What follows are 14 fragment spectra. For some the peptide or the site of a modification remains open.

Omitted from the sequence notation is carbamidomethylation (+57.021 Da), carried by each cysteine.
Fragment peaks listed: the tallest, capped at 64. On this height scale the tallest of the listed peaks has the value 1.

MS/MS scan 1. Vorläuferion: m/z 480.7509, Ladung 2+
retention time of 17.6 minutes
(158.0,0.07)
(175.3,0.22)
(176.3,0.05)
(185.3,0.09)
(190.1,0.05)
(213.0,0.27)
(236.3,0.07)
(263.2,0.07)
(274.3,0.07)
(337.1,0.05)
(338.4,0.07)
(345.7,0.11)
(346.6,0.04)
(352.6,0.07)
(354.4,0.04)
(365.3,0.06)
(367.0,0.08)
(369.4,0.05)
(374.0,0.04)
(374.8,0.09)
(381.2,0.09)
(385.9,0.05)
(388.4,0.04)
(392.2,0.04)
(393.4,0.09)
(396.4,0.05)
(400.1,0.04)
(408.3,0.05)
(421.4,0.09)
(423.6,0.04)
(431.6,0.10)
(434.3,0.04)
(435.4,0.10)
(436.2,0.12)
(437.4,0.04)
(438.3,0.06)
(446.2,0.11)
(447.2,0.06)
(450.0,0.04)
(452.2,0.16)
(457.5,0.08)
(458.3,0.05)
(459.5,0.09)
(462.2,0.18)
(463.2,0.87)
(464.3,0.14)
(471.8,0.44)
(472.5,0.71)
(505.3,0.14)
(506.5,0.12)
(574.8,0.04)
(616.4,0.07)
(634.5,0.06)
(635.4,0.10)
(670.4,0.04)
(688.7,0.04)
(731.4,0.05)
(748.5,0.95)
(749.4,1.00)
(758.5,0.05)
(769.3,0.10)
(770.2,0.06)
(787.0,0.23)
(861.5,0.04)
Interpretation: VLNECAVR (95%)
Fragment assignments:
- 175.3: y(1)+
- 185.3: a(2)+
- 213.0: b(2)+
- 274.3: y(2)+
- 374.8: y(6)++
- 431.6: y(7)++
- 438.3: b(4)-H2O+
- 471.8: precursor-H2O++
- 505.3: y(4)+
- 634.5: y(5)+
- 670.4: b(6)-NH3+
- 731.4: y(6)-NH3+
- 748.5: y(6)+
- 769.3: b(7)-NH3+
- 770.2: b(7)-NH3+ M+1
- 861.5: y(7)+

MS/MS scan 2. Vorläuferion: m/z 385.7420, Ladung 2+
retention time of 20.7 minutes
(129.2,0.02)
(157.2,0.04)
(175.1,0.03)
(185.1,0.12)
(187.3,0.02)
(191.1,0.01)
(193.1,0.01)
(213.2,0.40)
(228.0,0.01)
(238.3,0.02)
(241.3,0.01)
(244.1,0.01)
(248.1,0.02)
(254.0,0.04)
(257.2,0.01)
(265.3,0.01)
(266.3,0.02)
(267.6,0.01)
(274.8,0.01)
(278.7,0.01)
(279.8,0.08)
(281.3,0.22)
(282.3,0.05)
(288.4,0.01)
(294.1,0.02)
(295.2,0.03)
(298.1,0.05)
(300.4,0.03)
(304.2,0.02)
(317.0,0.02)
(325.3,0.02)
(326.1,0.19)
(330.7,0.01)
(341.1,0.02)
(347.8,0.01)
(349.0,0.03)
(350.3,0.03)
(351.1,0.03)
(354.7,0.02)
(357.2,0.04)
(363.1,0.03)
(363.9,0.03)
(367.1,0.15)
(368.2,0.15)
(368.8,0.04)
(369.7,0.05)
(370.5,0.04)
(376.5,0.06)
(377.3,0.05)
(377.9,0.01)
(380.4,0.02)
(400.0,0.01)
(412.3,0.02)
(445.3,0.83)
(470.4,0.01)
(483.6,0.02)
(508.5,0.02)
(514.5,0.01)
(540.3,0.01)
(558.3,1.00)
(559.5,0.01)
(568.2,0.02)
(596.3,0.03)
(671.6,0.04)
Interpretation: VLIPSNK (60%)
Fragment assignments:
- 185.1: a(2)+
- 213.2: b(2)+
- 279.8: y(5)++
- 298.1: a(3)+
- 326.1: b(3)+
- 445.3: y(4)+
- 558.3: y(5)+
- 559.5: y(5)+ M+1
- 671.6: y(6)+

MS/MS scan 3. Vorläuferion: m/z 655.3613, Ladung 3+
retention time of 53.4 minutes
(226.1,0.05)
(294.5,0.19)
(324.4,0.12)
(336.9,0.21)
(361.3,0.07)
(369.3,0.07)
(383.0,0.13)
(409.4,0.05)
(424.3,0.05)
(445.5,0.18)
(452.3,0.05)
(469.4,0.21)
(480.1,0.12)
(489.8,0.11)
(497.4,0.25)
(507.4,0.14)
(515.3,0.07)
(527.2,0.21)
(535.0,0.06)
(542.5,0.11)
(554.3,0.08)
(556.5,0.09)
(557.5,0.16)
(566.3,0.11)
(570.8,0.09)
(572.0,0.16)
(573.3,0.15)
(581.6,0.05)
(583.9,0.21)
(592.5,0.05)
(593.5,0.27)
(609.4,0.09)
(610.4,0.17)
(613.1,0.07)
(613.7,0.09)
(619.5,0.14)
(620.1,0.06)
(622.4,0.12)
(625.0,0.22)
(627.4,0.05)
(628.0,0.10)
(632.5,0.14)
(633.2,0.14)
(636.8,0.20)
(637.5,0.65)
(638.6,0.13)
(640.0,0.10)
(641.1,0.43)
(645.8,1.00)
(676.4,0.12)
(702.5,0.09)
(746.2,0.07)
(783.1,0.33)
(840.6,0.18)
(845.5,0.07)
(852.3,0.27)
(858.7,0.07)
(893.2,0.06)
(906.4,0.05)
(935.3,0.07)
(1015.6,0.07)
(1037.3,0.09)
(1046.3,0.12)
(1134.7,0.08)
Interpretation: unknown

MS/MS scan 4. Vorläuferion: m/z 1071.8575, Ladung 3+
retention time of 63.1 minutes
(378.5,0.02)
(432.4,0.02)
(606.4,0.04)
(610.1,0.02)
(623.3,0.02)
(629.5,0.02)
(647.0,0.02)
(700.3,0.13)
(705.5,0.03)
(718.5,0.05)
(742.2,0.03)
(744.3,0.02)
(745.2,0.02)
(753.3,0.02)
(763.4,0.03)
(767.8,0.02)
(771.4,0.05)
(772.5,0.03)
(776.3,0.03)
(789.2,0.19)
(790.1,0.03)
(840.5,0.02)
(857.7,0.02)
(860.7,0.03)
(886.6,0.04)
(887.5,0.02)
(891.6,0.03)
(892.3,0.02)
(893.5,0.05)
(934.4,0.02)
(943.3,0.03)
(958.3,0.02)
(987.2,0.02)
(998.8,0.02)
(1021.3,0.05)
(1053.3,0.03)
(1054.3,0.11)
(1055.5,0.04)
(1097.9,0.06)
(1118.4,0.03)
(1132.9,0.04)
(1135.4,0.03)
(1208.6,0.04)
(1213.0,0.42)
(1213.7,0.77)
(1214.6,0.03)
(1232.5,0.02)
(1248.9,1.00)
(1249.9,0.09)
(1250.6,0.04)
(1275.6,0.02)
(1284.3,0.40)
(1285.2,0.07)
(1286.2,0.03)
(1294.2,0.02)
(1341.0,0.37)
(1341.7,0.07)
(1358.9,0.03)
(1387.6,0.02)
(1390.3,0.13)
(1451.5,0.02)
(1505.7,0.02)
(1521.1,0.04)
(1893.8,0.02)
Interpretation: ATDFVLAAPEAAWAEYVDFKPIM(ox)GSDLNR (90%)
Fragment assignments:
- 629.5: b(6)-H2O+
- 700.3: b(7)-H2O+
- 718.5: b(7)+
- 789.2: b(8)+
- 790.1: b(8)+ M+1
- 886.6: b(9)+
- 887.5: b(9)+ M+1
- 891.6: y(15)-H2O++
- 1213.0: y(21)++
- 1248.9: y(22)++
- 1284.3: y(23)++
- 1341.0: y(24)++
- 1390.3: y(25)++

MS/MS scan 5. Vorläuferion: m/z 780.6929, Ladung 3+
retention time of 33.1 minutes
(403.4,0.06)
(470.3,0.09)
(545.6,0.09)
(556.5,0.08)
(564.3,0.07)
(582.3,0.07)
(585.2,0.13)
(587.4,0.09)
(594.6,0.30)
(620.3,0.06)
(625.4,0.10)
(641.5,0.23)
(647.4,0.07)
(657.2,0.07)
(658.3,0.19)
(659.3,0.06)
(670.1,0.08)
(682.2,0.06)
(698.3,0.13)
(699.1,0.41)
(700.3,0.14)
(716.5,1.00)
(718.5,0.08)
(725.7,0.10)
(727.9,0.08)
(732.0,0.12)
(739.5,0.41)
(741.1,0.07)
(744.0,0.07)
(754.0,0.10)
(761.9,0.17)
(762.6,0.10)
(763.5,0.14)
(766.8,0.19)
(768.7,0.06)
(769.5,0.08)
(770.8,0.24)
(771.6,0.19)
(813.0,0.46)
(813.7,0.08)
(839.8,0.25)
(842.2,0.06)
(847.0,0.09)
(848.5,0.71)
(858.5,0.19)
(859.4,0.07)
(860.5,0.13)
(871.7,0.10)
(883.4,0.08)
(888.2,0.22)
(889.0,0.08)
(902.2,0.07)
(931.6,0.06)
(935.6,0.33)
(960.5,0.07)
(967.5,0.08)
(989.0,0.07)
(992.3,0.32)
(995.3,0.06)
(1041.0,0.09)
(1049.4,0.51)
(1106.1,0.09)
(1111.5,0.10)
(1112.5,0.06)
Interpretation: none found

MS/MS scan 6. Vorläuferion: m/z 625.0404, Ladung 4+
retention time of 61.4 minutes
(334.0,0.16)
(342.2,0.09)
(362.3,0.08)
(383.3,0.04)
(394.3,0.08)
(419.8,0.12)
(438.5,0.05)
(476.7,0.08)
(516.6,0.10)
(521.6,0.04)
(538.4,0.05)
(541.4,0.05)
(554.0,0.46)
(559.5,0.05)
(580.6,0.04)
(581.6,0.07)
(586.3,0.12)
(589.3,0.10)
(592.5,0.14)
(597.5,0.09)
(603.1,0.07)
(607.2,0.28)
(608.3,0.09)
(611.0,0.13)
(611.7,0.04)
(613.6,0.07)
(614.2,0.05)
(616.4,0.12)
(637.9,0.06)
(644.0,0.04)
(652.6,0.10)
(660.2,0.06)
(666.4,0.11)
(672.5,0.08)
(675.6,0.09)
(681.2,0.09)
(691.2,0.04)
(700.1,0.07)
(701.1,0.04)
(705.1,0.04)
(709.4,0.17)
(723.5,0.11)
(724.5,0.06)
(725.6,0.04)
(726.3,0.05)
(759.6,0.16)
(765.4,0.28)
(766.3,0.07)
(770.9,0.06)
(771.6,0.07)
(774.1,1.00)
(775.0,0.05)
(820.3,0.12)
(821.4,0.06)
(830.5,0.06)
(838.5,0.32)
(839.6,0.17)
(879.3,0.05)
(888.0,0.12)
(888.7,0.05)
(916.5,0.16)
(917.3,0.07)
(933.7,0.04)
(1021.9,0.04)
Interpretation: no peptide assigned

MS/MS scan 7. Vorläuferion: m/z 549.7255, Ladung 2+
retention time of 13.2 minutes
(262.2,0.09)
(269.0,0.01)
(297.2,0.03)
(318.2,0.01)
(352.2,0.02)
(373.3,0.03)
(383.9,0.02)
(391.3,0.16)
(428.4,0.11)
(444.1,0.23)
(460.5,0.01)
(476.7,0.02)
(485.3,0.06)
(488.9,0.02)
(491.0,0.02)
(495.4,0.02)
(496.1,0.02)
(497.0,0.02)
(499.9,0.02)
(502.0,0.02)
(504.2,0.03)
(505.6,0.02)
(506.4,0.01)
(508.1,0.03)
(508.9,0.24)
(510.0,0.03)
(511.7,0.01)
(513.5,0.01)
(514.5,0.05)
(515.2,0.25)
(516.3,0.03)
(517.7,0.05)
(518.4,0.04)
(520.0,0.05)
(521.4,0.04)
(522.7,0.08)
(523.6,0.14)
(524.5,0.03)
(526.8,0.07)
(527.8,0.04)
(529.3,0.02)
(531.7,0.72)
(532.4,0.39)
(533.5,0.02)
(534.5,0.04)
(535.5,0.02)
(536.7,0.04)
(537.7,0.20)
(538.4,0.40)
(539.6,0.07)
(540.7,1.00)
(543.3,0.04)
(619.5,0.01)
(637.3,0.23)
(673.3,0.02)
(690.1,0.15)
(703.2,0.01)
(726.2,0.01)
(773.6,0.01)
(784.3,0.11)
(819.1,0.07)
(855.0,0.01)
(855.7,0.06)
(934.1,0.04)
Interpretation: ENAM(ox)VM(ox)EDK (98%)
Fragment assignments:
- 262.2: y(2)+
- 297.2: b(3)-H2O+
- 373.3: y(3)-H2O+
- 391.3: y(3)+
- 428.4: y(7)++
- 444.1: b(4)-H2O+
- 485.3: y(8)++
- 538.4: y(4)+
- 540.7: precursor-H2O++
- 543.3: b(5)-H2O+
- 637.3: y(5)+
- 784.3: y(6)+

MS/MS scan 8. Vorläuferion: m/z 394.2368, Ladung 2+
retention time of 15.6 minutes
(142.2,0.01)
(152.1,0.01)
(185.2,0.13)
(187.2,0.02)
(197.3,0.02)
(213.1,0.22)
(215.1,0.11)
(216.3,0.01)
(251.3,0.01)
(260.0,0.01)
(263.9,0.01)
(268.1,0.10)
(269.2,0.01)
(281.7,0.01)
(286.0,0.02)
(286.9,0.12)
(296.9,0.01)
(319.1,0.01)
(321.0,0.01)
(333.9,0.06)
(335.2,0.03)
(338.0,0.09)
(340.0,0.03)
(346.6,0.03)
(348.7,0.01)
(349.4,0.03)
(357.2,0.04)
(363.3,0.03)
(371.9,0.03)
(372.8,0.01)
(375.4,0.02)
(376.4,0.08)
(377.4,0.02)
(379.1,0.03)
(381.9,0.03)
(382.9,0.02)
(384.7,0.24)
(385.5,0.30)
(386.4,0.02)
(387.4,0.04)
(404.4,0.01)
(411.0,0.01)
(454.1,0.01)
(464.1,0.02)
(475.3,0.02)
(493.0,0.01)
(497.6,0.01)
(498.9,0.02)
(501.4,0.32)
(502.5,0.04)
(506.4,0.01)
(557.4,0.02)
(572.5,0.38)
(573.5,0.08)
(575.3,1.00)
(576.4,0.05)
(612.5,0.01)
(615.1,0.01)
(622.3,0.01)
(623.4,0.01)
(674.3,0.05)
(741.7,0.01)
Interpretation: unassigned

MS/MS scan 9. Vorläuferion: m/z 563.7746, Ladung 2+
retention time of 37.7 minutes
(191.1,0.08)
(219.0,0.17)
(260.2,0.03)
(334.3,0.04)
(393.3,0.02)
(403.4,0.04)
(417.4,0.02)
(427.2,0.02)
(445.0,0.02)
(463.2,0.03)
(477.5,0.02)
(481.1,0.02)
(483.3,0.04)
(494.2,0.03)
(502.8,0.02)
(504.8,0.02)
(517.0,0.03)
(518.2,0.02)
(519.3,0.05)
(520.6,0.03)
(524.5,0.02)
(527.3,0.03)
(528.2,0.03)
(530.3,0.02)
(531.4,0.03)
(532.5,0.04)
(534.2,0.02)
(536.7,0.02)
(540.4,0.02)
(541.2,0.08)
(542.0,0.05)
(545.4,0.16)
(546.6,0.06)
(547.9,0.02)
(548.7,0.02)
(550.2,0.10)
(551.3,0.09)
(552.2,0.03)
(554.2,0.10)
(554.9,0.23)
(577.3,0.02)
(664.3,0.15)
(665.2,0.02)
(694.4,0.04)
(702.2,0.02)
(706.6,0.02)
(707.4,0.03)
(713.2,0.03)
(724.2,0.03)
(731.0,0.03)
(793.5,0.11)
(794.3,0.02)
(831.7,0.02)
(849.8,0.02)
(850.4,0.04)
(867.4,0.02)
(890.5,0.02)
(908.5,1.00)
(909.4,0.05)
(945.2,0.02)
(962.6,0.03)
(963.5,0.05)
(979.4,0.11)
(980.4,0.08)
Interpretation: LYGM(ox)NSNRR (45%); alternatively EYQELMSVK (10%)
More than one peptide fits the precursor and some of the fragments.
Fragment assignments (best match):
- 334.3: b(3)+
- 463.2: b(4)-H2O+
- 532.5: y(4)+
- 554.9: precursor-H2O++
- 577.3: b(5)-H2O+
- 664.3: b(6)-H2O+
- 665.2: b(6)-H2O+ M+1
- 793.5: y(6)+
- 850.4: y(7)+

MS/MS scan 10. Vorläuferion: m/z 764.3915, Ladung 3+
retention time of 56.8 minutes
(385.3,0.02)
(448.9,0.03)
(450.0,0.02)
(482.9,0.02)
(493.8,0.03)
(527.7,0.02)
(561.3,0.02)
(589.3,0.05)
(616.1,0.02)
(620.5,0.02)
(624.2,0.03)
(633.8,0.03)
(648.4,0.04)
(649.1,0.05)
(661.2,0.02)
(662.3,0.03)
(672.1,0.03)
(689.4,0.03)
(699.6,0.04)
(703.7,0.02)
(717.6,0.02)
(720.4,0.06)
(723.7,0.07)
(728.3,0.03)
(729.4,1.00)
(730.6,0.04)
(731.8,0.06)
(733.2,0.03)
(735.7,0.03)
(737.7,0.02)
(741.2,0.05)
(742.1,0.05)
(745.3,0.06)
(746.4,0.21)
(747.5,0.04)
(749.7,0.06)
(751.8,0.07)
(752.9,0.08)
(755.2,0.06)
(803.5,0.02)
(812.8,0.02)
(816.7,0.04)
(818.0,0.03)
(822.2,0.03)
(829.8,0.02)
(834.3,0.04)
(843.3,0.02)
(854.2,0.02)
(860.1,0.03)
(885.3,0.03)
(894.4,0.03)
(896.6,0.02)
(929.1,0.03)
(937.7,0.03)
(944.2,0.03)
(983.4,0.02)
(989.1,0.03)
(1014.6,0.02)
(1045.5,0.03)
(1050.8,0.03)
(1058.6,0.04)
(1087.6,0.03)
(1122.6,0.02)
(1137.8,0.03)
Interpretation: no reliable match

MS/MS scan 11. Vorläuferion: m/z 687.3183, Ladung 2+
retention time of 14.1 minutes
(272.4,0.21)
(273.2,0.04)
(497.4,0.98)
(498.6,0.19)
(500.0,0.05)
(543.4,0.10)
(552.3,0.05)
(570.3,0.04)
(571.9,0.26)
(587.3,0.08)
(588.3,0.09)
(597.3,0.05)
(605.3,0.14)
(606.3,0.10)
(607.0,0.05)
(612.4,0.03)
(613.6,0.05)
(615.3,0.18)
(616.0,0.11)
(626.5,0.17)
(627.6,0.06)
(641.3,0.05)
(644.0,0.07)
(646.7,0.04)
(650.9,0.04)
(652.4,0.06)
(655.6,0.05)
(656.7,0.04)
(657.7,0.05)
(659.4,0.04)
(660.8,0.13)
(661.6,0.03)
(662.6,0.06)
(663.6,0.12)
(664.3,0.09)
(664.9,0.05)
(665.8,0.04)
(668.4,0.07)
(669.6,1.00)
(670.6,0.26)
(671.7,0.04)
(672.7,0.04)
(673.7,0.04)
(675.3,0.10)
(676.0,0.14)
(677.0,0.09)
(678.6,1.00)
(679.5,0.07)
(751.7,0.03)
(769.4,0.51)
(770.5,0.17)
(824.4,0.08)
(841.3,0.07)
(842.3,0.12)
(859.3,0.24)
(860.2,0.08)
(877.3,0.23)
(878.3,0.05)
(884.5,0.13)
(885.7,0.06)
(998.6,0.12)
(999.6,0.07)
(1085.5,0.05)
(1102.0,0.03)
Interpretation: no reliable match

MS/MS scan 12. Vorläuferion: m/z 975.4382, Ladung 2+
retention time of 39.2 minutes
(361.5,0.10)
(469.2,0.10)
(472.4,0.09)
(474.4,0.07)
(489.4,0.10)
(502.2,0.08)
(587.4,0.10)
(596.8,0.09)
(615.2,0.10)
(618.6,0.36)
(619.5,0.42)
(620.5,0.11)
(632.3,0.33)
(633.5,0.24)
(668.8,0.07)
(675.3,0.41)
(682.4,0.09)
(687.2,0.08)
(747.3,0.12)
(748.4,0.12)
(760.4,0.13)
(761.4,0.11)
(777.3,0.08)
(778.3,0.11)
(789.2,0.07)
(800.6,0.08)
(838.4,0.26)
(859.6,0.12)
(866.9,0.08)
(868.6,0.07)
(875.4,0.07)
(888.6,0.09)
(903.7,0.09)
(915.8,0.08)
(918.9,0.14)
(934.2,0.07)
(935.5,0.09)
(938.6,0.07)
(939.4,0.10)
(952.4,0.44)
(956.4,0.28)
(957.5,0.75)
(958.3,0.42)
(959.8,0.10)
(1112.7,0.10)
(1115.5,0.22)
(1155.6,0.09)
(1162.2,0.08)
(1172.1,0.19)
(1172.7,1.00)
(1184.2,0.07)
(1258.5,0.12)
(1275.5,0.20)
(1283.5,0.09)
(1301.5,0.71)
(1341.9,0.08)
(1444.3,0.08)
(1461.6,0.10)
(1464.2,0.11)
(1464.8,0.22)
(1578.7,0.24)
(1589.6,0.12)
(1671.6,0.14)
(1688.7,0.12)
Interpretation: no reliable match

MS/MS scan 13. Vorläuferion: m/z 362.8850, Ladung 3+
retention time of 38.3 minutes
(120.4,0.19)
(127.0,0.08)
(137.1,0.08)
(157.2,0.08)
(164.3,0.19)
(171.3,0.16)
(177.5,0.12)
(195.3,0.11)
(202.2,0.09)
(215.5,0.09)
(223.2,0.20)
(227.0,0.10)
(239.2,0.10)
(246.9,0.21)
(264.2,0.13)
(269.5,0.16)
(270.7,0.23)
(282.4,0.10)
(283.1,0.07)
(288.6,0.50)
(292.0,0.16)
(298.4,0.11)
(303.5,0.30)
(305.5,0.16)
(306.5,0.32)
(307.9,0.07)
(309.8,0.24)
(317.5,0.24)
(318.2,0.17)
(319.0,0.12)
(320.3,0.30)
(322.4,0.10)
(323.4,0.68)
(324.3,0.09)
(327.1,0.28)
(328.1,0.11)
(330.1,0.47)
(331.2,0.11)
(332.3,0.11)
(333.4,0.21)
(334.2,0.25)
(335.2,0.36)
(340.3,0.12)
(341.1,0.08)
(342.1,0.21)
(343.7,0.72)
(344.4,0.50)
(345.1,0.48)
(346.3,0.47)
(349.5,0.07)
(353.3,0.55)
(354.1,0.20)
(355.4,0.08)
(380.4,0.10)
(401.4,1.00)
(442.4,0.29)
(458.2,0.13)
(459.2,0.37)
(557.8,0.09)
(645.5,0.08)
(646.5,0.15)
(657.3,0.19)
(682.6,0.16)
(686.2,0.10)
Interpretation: GLRDPFIIR (40%)
Fragment assignments:
- 157.2: y(1)-H2O+
- 164.3: b(3)++
- 171.3: b(2)+
- 288.6: y(2)+
- 306.5: y(7)+++
- 323.4: y(5)++
- 343.7: b(6)++
- 401.4: y(3)+
- 442.4: b(4)+
- 459.2: y(7)++
- 645.5: y(5)+

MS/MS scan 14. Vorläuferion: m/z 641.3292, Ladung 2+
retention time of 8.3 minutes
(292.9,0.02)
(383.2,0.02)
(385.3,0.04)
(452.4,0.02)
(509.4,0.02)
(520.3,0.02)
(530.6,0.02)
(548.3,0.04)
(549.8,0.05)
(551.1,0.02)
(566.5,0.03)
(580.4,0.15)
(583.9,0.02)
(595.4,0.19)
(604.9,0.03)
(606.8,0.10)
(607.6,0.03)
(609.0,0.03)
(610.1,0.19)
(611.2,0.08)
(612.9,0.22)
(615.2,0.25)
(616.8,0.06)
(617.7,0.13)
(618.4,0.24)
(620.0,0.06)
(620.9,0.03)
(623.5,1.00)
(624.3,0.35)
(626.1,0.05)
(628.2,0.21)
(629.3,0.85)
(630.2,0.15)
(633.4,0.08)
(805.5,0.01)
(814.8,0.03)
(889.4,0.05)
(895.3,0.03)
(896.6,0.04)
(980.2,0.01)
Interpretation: no confident match

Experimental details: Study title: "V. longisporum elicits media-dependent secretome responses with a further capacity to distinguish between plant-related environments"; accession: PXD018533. The sample was sourced from Verticillium longisporum. Experimental condition: strain: Vl43; material: culture supernatant (exoproteome); medium: simulated xylem medium; time: 4 days in test medium after 4 days pre-culture. The enzyme used for digestion was trypsin. Instrument used: LTQ Orbitrap Velos. Fragmentation used: CID. Fragment tolerance: 0.5 m/z.